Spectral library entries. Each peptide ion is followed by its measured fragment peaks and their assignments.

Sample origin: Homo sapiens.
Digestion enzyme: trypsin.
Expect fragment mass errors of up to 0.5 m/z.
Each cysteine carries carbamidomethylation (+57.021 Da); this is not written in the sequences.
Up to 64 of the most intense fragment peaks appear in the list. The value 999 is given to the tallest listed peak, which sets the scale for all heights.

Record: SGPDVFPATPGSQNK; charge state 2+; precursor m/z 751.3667
899.5; 999 "y9+"
1046.5; 693 "y10+"
729.5; 540
900.5; 519 "y9+ isotope"
630.3; 510 "y6+"
1047.5; 390 "y10+ isotope"
603.3; 313 "b6+"
456.2; 284 "b5+"
679.5; 253 "y13++"
742.5; 247 "prec-H2O++"
731.5; 204 "y7+"
872.5; 190 "b9+"
585.3; 162 "b6-H2O+"
438.1; 135 "b5-H2O+"
901.6; 132
1048.4; 124
586.5; 117
733.5; 103
486.2; 103
339.2; 100 "b4-H2O+"
873.5; 94 "b9+ isotope"
631.4; 82 "y6+ isotope"
734.6; 78
604.3; 78 "b6+ isotope"
1145.6; 76 "y11+"
724.6; 75
428.3; 71 "a5+"
854.6; 66 "b9-H2O+"
567.3; 64
457.3; 63 "b5+ isotope"
732.3; 61 "y7+ isotope"
771.5; 58 "b8+"
410.2; 49
1029.6; 48 "y10-NH3+"
836.7; 46
881.6; 45 "y9-H2O+"
312.3; 44
487.3; 41
311.2; 38
458.3; 37
575.4; 32 "a6+"
803.5; 32
802.5; 31 "y8+"
373.1; 31
976.6; 31
356.9; 27
557.4; 27
927.7; 26
244.1; 25 "y2-NH3+"
1242.7; 24 "y12-H2O+"
358.1; 24
558.3; 22
541.8; 21
823.6; 20
546.0; 20
1356.7; 18
1028.6; 17 "y10-H2O+"
960.5; 17
961.4; 17
1146.6; 16 "y11+ isotope"
981.6; 15
1024.8; 15
340.1; 14
1129.7; 13
Estimated confidence: 0.99

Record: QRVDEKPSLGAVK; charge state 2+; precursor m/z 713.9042
705.1; 999 "prec-H2O++"
705.8; 294
696.1; 209
641.2; 175 "b12++ or y12-H2O++"
649.8; 171 "y12++"
632.2; 147
499.3; 141 "b4+"
628.2; 122 "b5+"
928.5; 112 "y9+"
671.5; 102 "y7+"
756.4; 90 "b6+"
627.2; 71
653.3; 64 "y7-H2O+"
582.5; 63
929.5; 63 "y9+ isotope"
799.6; 53 "y8+"
481.3; 44 "b4-H2O+"
696.9; 42
591.3; 41 "b11++"
482.2; 38
1053.6; 37 "b9+"
692.2; 35
738.4; 33 "b6-H2O+"
577.5; 32
910.4; 29 "y9-H2O+"
374.3; 27 "y4+"
800.5; 24 "y8+ isotope"
487.4; 23 "y5+"
556.0; 22
781.4; 21 "y8-H2O+"
923.5; 21 "b8-NH3+"
574.8; 21
757.3; 20 "b6+ isotope"
525.3; 20
1181.6; 20
1026.2; 20
1135.6; 16
246.2; 16
1163.8; 16
1036.6; 16
1142.6; 15
782.4; 15
996.5; 15
940.4; 14
1143.5; 14
500.3; 13 "b4+ isotope"
428.6; 13
1054.5; 13 "b9+ isotope"
355.3; 12
856.5; 12
285.2; 12
384.3; 12
1124.4; 11
483.5; 11
1242.8; 11
789.5; 11
244.2; 11
1165.5; 11
1110.7; 11
408.4; 11
941.6; 10
906.4; 10
922.4; 10
Estimated confidence: 0.99

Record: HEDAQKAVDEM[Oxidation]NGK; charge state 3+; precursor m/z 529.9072
508.9; 999
498.9; 847
709.2; 667 "y6+ or b6+"
508.3; 620
879.5; 535 "b8+ or y8+"
491.2; 513
498.1; 497 "b9++"
500.0; 438
514.6; 414
507.5; 413
653.1; 374
726.0; 358 "y13++"
718.0; 350
617.7; 327
582.5; 305
594.1; 299 "y5+"
581.7; 280
645.2; 277
559.7; 255
564.3; 240
1009.5; 220
563.1; 205 "b5-H2O+"
628.0; 202
248.9; 194 "b2-H2O+"
382.0; 193 "b3+"
401.9; 185
692.3; 173 "b6-NH3+ or y6-NH3+"
726.8; 173
862.7; 171
737.3; 167
432.8; 164
714.0; 164
240.2; 156
778.1; 144
346.5; 123
808.3; 118 "y7+"
287.2; 118
809.4; 116
204.2; 103 "y2+"
294.2; 101
384.0; 95
834.3; 88
397.3; 71
286.2; 45
267.0; 39 "b2+"
911.3; 39
361.3; 34
304.2; 24
Estimated confidence: 0.99